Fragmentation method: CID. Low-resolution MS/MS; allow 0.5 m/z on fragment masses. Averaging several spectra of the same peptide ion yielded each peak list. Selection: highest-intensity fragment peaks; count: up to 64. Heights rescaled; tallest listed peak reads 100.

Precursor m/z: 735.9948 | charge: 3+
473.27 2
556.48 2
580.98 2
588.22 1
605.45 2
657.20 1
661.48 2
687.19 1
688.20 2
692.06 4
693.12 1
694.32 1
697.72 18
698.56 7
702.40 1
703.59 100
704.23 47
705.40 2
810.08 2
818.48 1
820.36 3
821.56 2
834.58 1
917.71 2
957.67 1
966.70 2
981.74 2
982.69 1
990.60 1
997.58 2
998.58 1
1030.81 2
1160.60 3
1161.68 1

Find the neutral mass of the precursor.
With 1.00728 as the proton mass, (m/z − 1.00728) × 3 = 2204.963 Da.

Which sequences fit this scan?
NSRDDS[Phospho]YKYYESITEKK
How sure: 98%
Other possibilities: nothing close

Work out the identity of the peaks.
y9²⁺	580.98
y16³⁺	697.72
parent-H3PO4³⁺	703.59
y12²⁺	810.08
b7-H3PO4	820.36
b15-H3PO4²⁺	917.71
b15²⁺	966.70
b16-H3PO4²⁺	981.74
y9	1160.60
y9 13C	1161.68

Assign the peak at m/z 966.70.
The peak at m/z 966.70 is the ion b15²⁺, which here means the first 15 residues (NSRDDSYKYYESITE), charge 2+.

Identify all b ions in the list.
b15.

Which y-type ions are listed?
y9, y12 and y16.